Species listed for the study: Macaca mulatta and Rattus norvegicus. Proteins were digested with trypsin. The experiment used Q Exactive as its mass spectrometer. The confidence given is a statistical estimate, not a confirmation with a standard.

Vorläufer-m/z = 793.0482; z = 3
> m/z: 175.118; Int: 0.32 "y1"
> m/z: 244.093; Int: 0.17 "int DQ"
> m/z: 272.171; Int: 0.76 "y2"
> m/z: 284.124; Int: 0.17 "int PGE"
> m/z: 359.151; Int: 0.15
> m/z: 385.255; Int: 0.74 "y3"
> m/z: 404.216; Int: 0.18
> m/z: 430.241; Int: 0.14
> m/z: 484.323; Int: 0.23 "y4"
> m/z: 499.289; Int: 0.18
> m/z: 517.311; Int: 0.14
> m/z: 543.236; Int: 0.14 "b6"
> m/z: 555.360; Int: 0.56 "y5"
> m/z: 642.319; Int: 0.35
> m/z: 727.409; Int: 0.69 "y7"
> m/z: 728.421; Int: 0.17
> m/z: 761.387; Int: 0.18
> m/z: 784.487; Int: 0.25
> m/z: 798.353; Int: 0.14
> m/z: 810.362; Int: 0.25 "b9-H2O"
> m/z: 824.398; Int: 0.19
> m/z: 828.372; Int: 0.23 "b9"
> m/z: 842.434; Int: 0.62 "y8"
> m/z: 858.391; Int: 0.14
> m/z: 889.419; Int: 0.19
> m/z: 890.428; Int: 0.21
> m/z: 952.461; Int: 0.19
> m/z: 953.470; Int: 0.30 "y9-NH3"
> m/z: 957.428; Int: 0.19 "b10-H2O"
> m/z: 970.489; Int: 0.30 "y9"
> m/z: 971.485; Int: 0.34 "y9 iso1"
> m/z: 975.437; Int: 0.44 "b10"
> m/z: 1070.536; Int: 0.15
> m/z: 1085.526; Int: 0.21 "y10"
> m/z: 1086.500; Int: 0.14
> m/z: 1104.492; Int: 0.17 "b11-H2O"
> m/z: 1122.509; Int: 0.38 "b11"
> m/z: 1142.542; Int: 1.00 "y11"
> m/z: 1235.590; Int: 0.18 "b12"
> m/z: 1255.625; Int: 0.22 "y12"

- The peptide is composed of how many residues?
  Residue count: 23.

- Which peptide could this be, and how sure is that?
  {"APGESTPTSFFIGDQDGDAVLPR": "98%"}

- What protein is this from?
  Centrosomal protein 170B (CEP170B, A0A5F8ASP4, Macaca mulatta), residues 840 to 862; the same sequence is also encoded elsewhere (other genes: 2).

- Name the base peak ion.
  Ion y11 is the peak at m/z 1142.542: the last 11 residues (GDQDGDAVLPR), charge 1+.